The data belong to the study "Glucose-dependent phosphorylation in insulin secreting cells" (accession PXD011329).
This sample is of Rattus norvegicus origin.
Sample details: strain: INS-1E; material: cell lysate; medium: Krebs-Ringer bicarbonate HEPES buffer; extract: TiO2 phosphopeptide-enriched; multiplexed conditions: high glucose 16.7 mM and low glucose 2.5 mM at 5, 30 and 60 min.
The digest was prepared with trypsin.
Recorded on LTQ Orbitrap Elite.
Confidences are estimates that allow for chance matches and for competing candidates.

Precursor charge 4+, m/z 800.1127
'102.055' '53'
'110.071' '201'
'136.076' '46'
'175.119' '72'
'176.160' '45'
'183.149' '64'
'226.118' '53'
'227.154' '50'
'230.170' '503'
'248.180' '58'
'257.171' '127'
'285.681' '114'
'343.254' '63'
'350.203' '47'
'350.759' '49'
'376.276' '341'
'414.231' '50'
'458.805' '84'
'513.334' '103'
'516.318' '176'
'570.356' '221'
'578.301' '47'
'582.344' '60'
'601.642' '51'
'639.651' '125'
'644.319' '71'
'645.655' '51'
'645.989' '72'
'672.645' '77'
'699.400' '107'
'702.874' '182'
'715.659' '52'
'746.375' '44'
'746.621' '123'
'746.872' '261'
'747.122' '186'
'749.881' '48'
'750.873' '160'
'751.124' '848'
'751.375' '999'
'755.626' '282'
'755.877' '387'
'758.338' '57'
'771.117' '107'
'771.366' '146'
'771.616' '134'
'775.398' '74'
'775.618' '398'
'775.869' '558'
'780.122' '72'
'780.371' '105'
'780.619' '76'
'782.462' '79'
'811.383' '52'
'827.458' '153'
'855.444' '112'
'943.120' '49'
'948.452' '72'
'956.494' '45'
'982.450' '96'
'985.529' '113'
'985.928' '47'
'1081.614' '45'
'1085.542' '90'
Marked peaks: 376.276 = y1 +K[TMT6plex] | 513.334 = y2 +H | 257.171 = y2 2+ | 570.356 = y3 +G | 285.681 = y3 2+ | 699.400 = y4 +E | 350.203 = y4 2+ | 827.458 = y6 +GA | 414.231 = y6 2+ | 956.494 = y7 +E | 1085.542 = y8 +E | 343.254 = b1 +[TMT6plex]-L | 350.759 = b2 2+ +K[TMT6plex] | 780.371 = b9 2+ | 985.928 = y16-H3PO4 2+ | 458.805 = b4-H3PO4 2+ | 516.318 = b5-H3PO4 2+ | 702.874 = b8-H3PO4 2+ | 771.366 = b9-H2O 2+ | 775.618 = p-H3PO4 4+ | 102.055 = imm(E) | 110.071 = imm(H) | 230.170 = cleaved tag | 775.869 = p-H3PO4 4+ 13C
Leading candidate: [TMT6plex]-LK[TMT6plex]FS[Phospho]DEEDGRDS[Phospho]DEEGAEGHK[TMT6plex]
Probability correct: 99%
Molecular formula: C119[13C]12H206N31[15N]3O54P2
Error: +0.3 ppm
Matched intensity: 42%
Backbone bonds with an ion: 10 of 20
Precursor neutral mass: 3196.422 Da
Stretches of unproven order: F3-G9, R10-D13, G16-A17